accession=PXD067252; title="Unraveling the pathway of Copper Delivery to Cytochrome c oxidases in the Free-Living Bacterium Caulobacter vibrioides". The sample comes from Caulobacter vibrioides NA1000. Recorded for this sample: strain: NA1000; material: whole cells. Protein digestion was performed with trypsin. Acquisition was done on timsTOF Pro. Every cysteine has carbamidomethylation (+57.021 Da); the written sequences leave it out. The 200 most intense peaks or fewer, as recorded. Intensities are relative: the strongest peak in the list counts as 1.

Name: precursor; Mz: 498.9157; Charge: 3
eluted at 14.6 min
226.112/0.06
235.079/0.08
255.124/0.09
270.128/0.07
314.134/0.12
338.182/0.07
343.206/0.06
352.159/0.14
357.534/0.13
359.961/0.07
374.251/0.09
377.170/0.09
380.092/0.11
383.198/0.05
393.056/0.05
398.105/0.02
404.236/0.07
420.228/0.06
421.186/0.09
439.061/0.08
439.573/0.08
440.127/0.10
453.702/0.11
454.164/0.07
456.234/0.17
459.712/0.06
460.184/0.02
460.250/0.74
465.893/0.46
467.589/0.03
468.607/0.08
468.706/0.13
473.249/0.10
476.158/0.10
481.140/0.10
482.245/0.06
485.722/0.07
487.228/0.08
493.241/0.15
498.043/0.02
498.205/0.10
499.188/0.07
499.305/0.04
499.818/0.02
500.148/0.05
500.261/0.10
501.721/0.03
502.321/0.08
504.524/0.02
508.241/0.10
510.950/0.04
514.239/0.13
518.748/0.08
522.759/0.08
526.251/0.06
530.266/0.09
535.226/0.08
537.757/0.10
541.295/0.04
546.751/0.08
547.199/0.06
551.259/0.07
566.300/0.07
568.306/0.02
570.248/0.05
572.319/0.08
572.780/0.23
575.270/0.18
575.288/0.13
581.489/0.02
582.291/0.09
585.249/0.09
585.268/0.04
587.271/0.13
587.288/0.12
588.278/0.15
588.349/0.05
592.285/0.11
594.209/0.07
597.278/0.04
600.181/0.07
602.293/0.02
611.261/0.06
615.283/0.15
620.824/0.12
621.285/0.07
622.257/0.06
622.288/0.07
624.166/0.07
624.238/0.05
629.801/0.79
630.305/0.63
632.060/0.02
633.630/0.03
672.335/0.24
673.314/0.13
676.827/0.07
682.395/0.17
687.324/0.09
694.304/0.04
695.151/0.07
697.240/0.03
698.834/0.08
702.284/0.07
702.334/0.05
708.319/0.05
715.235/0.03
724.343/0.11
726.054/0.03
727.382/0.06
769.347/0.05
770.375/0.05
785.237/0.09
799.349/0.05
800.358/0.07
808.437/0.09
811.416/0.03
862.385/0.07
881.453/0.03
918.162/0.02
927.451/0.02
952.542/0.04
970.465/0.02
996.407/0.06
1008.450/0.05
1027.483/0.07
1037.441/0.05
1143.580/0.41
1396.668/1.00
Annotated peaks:
* 460.25 = y(4)
* 575.27 = y(5) +N(deam)
* 672.34 = y(6) +P
* 522.76 = y(9)(2+) +TRD
* 1143.58 = y(10) +V
* 629.80 = y(11)(2+) +D
* 465.89 = y(12)(3+) +H
* 352.16 = b(3) +VHD
* 546.75 = b(10)(2+)
* 769.35 = y(7)-H2O
* 1027.48 = y(9)-NH3
* 514.24 = y(9)-NH3(2+)
* 621.29 = y(11)-NH3(2+)
* 537.76 = b(10)-H2O(2+)
* 587.29 = b(11)-H2O(2+)
* 493.24 = precursor-NH3(3+)
* 630.31 = y(11)(2+)+i
Likeliest peptide: VHDVTRDPN(deam)GVER, 99%
Modified residues: deamidation on N9 | Precursor mass error: +2.0 ppm | Explained intensity: 33% | Bond coverage: 8 of 12 | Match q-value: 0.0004 | Taxon: Caulobacter vibrioides